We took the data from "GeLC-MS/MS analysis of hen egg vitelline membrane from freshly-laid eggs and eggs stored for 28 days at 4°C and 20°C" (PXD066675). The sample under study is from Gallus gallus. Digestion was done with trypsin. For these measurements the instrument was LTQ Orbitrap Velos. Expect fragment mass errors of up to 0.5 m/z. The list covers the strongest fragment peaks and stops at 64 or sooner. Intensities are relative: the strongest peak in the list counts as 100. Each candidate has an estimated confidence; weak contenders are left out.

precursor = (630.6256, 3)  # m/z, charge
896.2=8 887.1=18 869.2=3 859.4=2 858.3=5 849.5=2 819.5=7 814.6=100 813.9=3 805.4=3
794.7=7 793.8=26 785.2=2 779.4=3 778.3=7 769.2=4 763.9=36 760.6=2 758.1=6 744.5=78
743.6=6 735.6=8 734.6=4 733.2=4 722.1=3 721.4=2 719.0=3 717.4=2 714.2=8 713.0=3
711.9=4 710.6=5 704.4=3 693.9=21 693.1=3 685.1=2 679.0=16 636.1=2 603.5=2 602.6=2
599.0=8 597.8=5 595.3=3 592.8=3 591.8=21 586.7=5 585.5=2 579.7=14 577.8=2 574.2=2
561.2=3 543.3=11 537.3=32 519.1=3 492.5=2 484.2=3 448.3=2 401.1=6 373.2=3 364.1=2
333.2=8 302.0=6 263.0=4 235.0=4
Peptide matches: {"VYTGLC[Carbamidomethyl]NWYEKWDR": "99%"}
Modified residues: carbamidomethylation on C6
Calculated mass: 1888.8567 Da
Explained intensity: 40%
Bonds covered: 5 of 13
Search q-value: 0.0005
Protein: Metalloproteinase inhibitor 3 (TIMP3, P26652)
Protein positions: 114-127
Taxon: Gallus gallus
Annotated peaks:
896.2=8[n/a] 887.1=18[y13-H2O++] 869.2=3[n/a] 859.4=2[n/a] 858.3=5[n/a] 849.5=2[n/a] 819.5=7[n/a] 814.6=100[y12++] 813.9=3[n/a] 805.4=3[n/a]
794.7=7[n/a] 793.8=26[n/a] 785.2=2[n/a] 779.4=3[n/a] 778.3=7[n/a] 769.2=4[n/a] 763.9=36[y11++] 760.6=2[n/a] 758.1=6[n/a] 744.5=78[n/a]
743.6=6[n/a] 735.6=8[n/a] 734.6=4[n/a] 733.2=4[n/a] 722.1=3[n/a] 721.4=2[n/a] 719.0=3[n/a] 717.4=2[n/a] 714.2=8[n/a] 713.0=3[n/a]
711.9=4[n/a] 710.6=5[n/a] 704.4=3[n/a] 693.9=21[n/a] 693.1=3[n/a] 685.1=2[n/a] 679.0=16[y9++] 636.1=2[n/a] 603.5=2[n/a] 602.6=2[n/a]
599.0=8[y8++] 597.8=5[n/a] 595.3=3[n/a] 592.8=3[n/a] 591.8=21[y13-H2O+++] 586.7=5[n/a] 585.5=2[n/a] 579.7=14[b9++] 577.8=2[n/a] 574.2=2[n/a]
561.2=3[n/a] 543.3=11[y12+++] 537.3=32[n/a] 519.1=3[n/a] 492.5=2[n/a] 484.2=3[n/a] 448.3=2[n/a] 401.1=6[n/a] 373.2=3[n/a] 364.1=2[b3]
333.2=8[n/a] 302.0=6[n/a] 263.0=4[b2] 235.0=4[n/a]